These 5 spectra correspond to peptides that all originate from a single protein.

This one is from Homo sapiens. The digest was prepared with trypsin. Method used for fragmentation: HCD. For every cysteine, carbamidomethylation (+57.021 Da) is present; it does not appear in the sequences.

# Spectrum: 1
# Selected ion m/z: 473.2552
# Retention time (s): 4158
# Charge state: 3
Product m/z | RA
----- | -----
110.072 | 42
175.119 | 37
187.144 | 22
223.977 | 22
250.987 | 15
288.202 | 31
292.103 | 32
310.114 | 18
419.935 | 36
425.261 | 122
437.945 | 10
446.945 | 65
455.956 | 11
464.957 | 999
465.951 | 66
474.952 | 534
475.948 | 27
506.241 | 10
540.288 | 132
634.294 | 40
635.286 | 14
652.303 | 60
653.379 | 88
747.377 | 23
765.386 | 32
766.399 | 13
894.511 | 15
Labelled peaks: 175.119 is y1 +R; 288.202 is y2 +L; 425.261 is y3 +H; 540.288 is y4 +D; 894.511 is y8; 310.114 is b3 +GDH; 652.303 is b7; 765.386 is b8 +L; 292.103 is b3-18; 634.294 is b7-18; 747.377 is b8-18; 110.072 is imm(H)
Candidate: GDHTLGALLDHLR (very strong)

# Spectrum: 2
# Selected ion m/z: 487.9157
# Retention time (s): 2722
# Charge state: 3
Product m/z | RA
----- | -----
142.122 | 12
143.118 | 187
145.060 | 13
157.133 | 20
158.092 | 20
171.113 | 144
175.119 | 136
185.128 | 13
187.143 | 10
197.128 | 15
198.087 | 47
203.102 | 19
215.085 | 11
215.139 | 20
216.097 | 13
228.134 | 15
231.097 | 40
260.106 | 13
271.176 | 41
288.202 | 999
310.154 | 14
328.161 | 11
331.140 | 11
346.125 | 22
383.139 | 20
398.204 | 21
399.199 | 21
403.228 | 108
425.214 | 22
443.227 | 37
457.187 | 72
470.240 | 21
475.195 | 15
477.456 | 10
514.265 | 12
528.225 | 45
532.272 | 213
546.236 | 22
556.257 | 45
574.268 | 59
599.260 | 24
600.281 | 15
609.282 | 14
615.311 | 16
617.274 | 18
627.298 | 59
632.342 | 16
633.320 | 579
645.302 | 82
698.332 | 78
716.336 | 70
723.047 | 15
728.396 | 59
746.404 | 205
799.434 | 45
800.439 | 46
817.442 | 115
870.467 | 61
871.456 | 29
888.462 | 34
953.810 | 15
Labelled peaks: 175.119 is y1 +R; 288.202 is y2 +I; 403.228 is y3 +D; 532.272 is y4 +Q[+0.9840]; 633.320 is y5 +T; 746.404 is y6 +L; 817.442 is y7 +A; 171.113 is b2 +VA; 228.134 is b3 +G; 443.227 is b6 +SAG; 574.268 is b7 +M; 645.302 is b8 +A; 716.336 is b9 +A; 158.092 is y1-17; 271.176 is y2-17; 514.265 is y4-18; 615.311 is y5-18; 728.396 is y6-18; 799.434 is y7-18; 870.467 is y8-18; 871.456 is y8-17; 425.214 is b6-18; 556.257 is b7-18; 627.298 is b8-18; 698.332 is b9-18; 143.118 is a2; 145.060 is internal GS; 157.133 is internal AL-28; 185.128 is internal AL; 187.143 is internal LT-28; 197.128 is internal LT-18; 198.087 is internal AGS-18; 203.102 is internal TQ[+0.9840]-28; 215.139 is internal LT; 216.097 is internal AGS; 231.097 is internal TQ[+0.9840]; 260.106 is internal AGM; 346.125 is internal TQ[+0.9840]D; 800.439 is y7-18+i
Candidate: VAGSAGMAALTQ[+0.9840]DIR (very strong)

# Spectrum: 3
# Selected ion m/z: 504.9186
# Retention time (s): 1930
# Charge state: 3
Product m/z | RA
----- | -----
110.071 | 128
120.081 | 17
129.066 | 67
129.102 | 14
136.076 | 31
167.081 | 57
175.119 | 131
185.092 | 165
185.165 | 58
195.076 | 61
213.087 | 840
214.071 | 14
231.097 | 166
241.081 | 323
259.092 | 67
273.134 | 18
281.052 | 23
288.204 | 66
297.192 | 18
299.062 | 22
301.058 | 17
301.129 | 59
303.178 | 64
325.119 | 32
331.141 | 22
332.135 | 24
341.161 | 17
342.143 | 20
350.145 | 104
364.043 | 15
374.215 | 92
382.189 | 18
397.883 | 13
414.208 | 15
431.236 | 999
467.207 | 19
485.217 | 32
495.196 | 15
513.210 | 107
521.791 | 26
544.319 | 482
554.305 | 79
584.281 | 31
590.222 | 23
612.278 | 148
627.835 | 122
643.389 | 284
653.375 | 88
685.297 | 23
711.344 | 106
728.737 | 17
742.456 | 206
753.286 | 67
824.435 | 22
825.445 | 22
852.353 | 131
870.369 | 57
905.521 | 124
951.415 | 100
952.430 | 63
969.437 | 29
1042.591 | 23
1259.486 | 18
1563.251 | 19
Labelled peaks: 175.119 is y1 +R; 303.178 is y2 +Q; 374.215 is y3 +A; 431.236 is y4 +G; 544.319 is y5 +I; 643.389 is y6 +V; 742.456 is y7 +V; 905.521 is y8 +Y; 1042.591 is y9 +H; 521.791 is y9^2; 627.835 is y11^2 +PD; 259.092 is b2 +[+42.0106]-SE; 870.369 is b7; 969.437 is b8 +V; 485.217 is b8^2; 414.208 is y4-17; 241.081 is b2-18; 590.222 is b5-18; 753.286 is b6-18; 852.353 is b7-18; 951.415 is b8-18; 231.097 is a2; 129.066 is internal GA; 185.092 is internal PD-28; 213.087 is internal PD; 273.134 is internal HY-28; 301.129 is internal HY; 350.145 is internal PDH; 513.210 is internal PDHY; 612.278 is internal PDHYV; 711.344 is internal PDHYVV; 110.071 is imm(H); 136.076 is imm(Y)
Candidate: [+42.0106]-SEPDHYVVIGAQR (very strong)

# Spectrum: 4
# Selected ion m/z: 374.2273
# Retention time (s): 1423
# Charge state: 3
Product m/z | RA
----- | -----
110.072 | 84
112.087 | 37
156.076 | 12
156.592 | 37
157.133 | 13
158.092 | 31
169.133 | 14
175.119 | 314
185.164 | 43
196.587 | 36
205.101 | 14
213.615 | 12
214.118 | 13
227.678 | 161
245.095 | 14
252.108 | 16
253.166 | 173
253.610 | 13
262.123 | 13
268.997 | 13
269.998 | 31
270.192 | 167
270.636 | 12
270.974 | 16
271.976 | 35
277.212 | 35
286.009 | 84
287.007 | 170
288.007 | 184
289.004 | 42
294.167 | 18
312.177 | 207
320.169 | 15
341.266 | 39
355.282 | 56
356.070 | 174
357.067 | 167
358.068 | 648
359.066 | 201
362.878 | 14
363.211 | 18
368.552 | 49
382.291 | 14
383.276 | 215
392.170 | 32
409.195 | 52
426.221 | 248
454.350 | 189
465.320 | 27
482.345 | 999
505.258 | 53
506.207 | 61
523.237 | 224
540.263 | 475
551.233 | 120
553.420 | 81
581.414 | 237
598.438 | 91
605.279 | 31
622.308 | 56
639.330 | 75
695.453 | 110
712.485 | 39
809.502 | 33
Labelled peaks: 175.119 is y1 +R; 312.177 is y2 +H; 156.592 is y2^2; 426.221 is y3 +N; 213.615 is y3^2; 540.263 is y4 +N; 270.636 is y4^2; 639.330 is y5 +V; 320.169 is y5^2; 270.192 is b2 +LR; 383.276 is b3 +L; 482.345 is b4 +V; 581.414 is b5 +V; 695.453 is b6 +N; 809.502 is b7 +N; 158.092 is y1-17; 294.167 is y2-18; 409.195 is y3-17; 205.101 is y3-17^2; 523.237 is y4-17; 262.123 is y4-17^2; 622.308 is y5-17; 253.166 is b2-17; 465.320 is b4-17; 355.282 is a3; 454.350 is a4; 553.420 is a5; 368.552 is p-17^3; 214.118 is internal VN; 252.108 is internal NH; 110.072 is imm(H); 112.087 is imm(R-17)
Candidate: LRLVVNNHR (very strong)

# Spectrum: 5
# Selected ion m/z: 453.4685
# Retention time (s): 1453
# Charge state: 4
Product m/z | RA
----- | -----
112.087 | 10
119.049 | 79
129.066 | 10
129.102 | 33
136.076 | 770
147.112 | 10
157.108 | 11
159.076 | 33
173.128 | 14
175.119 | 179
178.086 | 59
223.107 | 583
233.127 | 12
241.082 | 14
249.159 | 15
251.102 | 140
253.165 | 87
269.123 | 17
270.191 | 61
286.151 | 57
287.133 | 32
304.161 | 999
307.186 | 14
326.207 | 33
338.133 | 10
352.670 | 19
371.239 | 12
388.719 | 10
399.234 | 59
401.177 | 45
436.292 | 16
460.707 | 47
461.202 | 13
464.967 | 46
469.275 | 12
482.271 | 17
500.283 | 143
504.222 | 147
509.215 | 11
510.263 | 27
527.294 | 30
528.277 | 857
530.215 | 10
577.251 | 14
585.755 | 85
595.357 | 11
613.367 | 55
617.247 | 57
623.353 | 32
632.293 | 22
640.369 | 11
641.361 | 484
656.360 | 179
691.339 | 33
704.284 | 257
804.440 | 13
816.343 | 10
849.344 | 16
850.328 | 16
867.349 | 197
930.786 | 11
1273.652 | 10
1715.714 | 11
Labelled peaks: 175.119 is y1 +R; 304.161 is y2 +E; 352.670 is y5^2 +ERD; 460.707 is y7^2 +SE; 504.222 is y8^2 +S; 585.755 is y9^2 +Y; 270.191 is b2 +LR; 399.234 is b3 +Q[+0.9840]; 528.277 is b4 +E; 641.361 is b5 +I; 157.108 is y1-18; 286.151 is y2-18; 287.133 is y2-17; 401.177 is y3-18; 816.343 is y6-17; 253.165 is b2-17; 510.263 is b4-18; 623.353 is b5-18; 371.239 is a3; 500.283 is a4; 613.367 is a5; 223.107 is internal YS-28; 251.102 is internal YS; 338.133 is internal YSS; 112.087 is imm(R-17); 136.076 is imm(Y)
Candidate: LRQ[+0.9840]EIYSSEERDER (very strong)

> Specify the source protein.
Transferrin receptor protein 2 (TFR2, Q9UP52).

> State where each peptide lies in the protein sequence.
VAGSAGMAALTQDIR (166-180), LRLVVNNHR (397-405), SEPDHYVVIGAQR (421-433), LRQEIYSSEERDER (688-701), GDHTLGALLDHLR (737-749).

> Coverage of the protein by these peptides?
They account for 64 of the protein's 801 residues (8%).